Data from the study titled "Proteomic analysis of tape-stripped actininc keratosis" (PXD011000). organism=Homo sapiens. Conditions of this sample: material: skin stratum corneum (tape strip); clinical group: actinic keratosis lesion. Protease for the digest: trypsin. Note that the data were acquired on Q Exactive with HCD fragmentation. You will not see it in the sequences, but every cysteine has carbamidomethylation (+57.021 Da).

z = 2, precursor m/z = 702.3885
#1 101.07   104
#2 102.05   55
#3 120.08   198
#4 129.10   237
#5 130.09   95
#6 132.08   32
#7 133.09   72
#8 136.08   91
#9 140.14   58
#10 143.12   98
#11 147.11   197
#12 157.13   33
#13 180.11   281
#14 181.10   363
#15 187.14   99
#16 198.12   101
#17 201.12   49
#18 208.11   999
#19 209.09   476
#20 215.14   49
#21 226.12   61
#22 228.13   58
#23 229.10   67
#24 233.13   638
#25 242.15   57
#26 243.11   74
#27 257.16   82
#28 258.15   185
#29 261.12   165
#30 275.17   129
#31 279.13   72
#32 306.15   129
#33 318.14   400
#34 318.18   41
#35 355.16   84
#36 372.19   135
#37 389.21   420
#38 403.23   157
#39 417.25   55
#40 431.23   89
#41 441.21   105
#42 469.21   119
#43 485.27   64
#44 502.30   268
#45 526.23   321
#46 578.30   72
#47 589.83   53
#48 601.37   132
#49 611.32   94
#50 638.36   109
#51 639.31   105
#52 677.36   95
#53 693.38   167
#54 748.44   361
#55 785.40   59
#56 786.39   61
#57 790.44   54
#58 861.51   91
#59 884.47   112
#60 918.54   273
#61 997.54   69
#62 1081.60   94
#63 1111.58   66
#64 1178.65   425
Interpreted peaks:
147.11: y1 +K
275.17: y2 +Q
389.21: y3 +N
502.30: y4 +I
601.37: y5 +V
748.44: y6 +F
861.51: y7 +I
918.54: y8 +G
1081.60: y9 +Y
1178.65: y10 +P
589.83: y10++
638.36: y11++ +P
226.12: b2 +QP
129.10: y1-H2O
130.09: y1-NH3
257.16: y2-H2O
258.15: y2-NH3
372.19: y3-NH3
485.27: y4-NH3
208.11: b2-H2O
209.09: b2-NH3
306.15: b3-NH3
469.21: b4-NH3
526.23: b5-NH3
639.31: b6-NH3
785.40: b7-H2O
786.39: b7-NH3
884.47: b8-H2O
997.54: b9-H2O
1111.58: b10-H2O
101.07: a1
198.12: a2
693.38: prec-H2O++
228.13: IN internal
233.13: PY-CO internal
243.11: NQ internal
261.12: PY internal
318.14: PYG internal
318.18: GIF internal
417.25: GIFV internal
431.23: PYGI internal
578.30: PYGIF internal
677.36: PYGIFV internal
120.08: imm. F
136.08: imm. Y
Peptide matches: {"QPPYGIFVINQK": "firm, 99%"}
PTMs: none | Formula: C67H102N16O17 | Theoretical neutral mass: 1402.7609 Da | Precursor mass error: +1.1 ppm | Explained intensity: 82% | Bond coverage: 11 of 11 | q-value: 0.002 | Protein match: Desmoglein-1 (DSG1, Q02413) | Protein positions: 94-105 | Stretches of unproven order: none